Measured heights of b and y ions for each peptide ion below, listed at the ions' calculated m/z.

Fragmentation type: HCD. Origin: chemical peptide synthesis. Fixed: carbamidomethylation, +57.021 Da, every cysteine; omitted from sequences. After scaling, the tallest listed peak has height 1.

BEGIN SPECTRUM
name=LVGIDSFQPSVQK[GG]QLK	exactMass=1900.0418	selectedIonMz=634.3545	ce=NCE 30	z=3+
peak_mz,rel. int.,annotation
147.113,0.050,y1
213.160,0.250,b2
260.197,0.030,y2
270.181,0.120,b3
383.265,0.010,b4
388.255,0.030,y3
498.292,0.010,b5
521.306,0.230,y8^2
585.324,0.040,b6
630.393,0.070,y4
658.870,0.010,y10^2
702.386,0.030,y11^2
732.393,0.020,b7
758.452,0.120,y5
759.899,0.070,y12^2
816.441,0.010,y13^2
844.952,0.170,y14^2
857.520,0.060,y6
860.451,0.020,b8
894.486,0.050,y15^2
944.552,0.090,y7
1041.605,1.000,y8
1169.664,0.060,y9
1316.732,0.020,y10
END SPECTRUM

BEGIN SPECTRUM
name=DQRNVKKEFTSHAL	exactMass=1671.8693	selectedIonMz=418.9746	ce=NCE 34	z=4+
peak_mz,rel. int.,annotation
132.102,1.000,y1
200.601,0.027,b3^2
203.139,0.466,y2
244.093,0.110,b2
257.622,0.082,b4^2
264.642,0.027,y5^2
307.156,0.027,b5^2
333.517,0.041,b8^3
340.198,0.356,y3
387.221,0.096,y10^3
400.194,0.164,b3
416.223,0.027,b10^3
425.235,0.041,y11^3
427.230,0.534,y4
435.251,0.178,b7^2
445.233,0.055,b11^3
466.745,0.110,y8^2
477.269,0.096,y12^3
490.920,0.425,b12^3
499.773,0.288,b8^2
514.237,0.452,b4
514.599,0.123,b13^3
528.278,0.438,y5
530.793,0.137,y9^2
573.307,0.082,b9^2
613.305,0.219,b5
623.831,0.068,b10^2
637.349,0.068,y11^2
667.347,0.301,b11^2
675.346,0.110,y6
741.400,0.233,b6
804.389,0.068,y7
END SPECTRUM

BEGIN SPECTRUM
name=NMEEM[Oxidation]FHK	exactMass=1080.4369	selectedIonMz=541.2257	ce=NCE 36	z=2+
peak_mz,rel. int.,annotation
147.113,0.390,y1
246.091,0.390,b2
284.172,1.000,y2
375.133,0.183,b3
431.240,0.342,y3
484.204,0.049,y7^2
578.276,0.281,y4
707.318,0.488,y5
836.361,1.000,y6
967.401,0.061,y7
END SPECTRUM

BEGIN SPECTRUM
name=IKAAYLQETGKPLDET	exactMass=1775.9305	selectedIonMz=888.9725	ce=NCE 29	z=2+
peak_mz,rel. int.,annotation
120.066,0.011,y1
242.186,0.402,b2
249.108,0.022,y2
313.223,0.196,b3
364.135,0.043,y3
384.261,0.152,b4
477.219,0.033,y4
547.324,0.326,b5
574.272,1.000,y5
602.340,0.022,b11^2
650.867,0.043,b12^2
660.408,0.272,b6
702.367,0.120,y6
707.409,0.109,b13^2
759.388,0.250,y7
764.922,0.217,b14^2
788.466,0.152,b7
829.443,0.185,b15^2
832.430,0.250,y15^2
860.436,0.261,y8
917.509,0.174,b8
989.479,0.217,y9
1018.557,0.109,b9
1075.578,0.076,b10
1117.537,0.239,y10
1203.673,0.315,b11
1230.621,0.348,y11
1393.685,0.272,y12
1413.810,0.033,b13
1464.722,0.163,y13
1528.837,0.022,b14
1535.759,0.304,y14
END SPECTRUM

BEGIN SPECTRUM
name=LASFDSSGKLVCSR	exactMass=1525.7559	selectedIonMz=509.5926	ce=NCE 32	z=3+
peak_mz,rel. int.,annotation
175.119,0.040,y1
185.128,0.310,b2
262.151,0.040,y2
272.160,0.040,b3
381.718,0.020,y6^2
410.229,0.040,y7^2
422.182,0.210,y3
453.745,0.080,y8^2
497.261,0.320,y9^2
521.250,0.250,y4
554.774,0.390,y10^2
628.309,0.280,y11^2
634.334,0.340,y5
671.825,1.000,y12^2
676.829,0.060,b13^2
707.343,0.520,y13^2
762.429,0.070,y6
819.451,0.190,y7
893.436,0.020,b9
906.483,0.140,y8
993.515,0.130,y9
1108.542,0.140,y10
END SPECTRUM

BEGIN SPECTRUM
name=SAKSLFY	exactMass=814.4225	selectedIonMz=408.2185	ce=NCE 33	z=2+
peak_mz,rel. int.,annotation
159.076,0.070,b2
182.081,1.000,y1
287.171,0.090,b3
329.150,0.090,y2
374.203,0.130,b4
487.287,0.270,b5
634.356,0.130,b6
657.361,0.080,y5
END SPECTRUM

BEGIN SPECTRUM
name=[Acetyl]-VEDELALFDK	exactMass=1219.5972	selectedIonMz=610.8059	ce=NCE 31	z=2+
peak_mz,rel. int.,annotation
147.113,0.260,y1
262.140,0.540,y2
271.129,0.230,b2
297.168,0.630,y5^2
386.156,0.290,b3
409.208,1.000,y3
515.198,0.480,b4
522.292,0.870,y4
593.329,0.900,y5
628.282,0.350,b5
699.320,0.220,b6
706.413,0.700,y6
835.456,0.380,y7
950.483,0.850,y8
1079.526,0.600,y9
END SPECTRUM